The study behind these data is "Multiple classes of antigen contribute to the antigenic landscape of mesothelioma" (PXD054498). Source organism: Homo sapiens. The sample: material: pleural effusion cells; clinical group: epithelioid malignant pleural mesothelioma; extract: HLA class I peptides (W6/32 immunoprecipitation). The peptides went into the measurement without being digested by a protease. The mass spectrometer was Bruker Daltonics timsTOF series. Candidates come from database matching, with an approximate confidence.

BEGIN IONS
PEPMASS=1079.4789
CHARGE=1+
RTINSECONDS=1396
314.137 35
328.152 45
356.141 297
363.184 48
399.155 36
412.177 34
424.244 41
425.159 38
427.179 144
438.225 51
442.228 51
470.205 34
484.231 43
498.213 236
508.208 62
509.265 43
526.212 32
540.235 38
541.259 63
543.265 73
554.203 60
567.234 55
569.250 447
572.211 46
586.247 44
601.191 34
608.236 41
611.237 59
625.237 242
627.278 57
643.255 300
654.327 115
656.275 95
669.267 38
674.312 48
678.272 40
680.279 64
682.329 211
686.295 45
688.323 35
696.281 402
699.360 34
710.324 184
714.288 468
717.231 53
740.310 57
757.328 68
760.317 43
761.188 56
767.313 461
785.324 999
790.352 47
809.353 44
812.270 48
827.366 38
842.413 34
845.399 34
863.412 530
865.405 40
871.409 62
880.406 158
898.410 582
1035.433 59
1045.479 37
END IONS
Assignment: SEPEEAAALY
Reliability: very high, 99%
Modified residues: none | Chemical formula: C47H70N10O19 | Calculated monoisotopic mass: 1078.4819 Da | Error: -9.5 ppm | Matched intensity: 69% | Backbone bonds with an ion: 7 of 9 | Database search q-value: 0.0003 | Protein's organism: Homo sapiens | Precursor neutral mass: 1078.472 Da | Order taken from the database: S1-E2
Interpreted peaks: 863.41 = y8, 314.14 = b3, 572.21 = b5, 643.26 = b6, 714.29 = b7, 785.32 = b8, 898.41 = b9, 845.40 = y8-H2O, 554.20 = b5-H2O, 625.24 = b6-H2O, 696.28 = b7-H2O, 767.31 = b8-H2O, 880.41 = b9-H2O, 686.30 = a7, 757.33 = a8, 356.14 = internal EPE, 427.18 = internal PEEA, 498.21 = internal PEEAA, 569.25 = internal PEEAAA